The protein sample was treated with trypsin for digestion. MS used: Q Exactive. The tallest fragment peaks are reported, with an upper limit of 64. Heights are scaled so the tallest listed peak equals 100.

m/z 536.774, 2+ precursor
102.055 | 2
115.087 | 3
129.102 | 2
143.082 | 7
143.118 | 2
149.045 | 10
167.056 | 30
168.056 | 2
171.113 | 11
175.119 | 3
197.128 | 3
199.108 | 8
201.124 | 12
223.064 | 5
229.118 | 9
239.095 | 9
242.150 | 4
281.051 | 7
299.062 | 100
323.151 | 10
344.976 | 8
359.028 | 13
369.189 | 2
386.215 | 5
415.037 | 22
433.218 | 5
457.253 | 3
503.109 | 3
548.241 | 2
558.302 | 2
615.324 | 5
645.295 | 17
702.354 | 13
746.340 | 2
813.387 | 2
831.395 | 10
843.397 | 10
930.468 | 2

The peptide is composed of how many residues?
Its length is 11 residues.

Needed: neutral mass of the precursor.
1071.533 Da; that is (m/z − 1.00728) times 2.

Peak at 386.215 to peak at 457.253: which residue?
The difference is 71.038, which corresponds to alanine (A), residue mass 71.037.

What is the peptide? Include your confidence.
AAVESGTAPNR
ID confidence: near certain

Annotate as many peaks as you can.
y1 175.119
y3 386.215
y4 457.253
y5 558.302
y6 615.324
y7 702.354
y8 831.395
y9 930.468
b2 143.082
b3 242.150
y3-NH3 369.189
y8-H2O 813.387
a2 115.087
Imm-E 102.055

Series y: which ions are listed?
y1, y3, y4, y5, y6, y7, y8 and y9.

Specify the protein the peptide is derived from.
Phenylalanine ammonia-lyase (Os11g0708900, Q0IQT7), residues 625 to 635 (shared; other genes: 2).

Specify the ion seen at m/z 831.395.
m/z 831.395, ion y8, the last 8 residues (ESGTAPNR), charge 1+.

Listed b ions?
b2 and b3.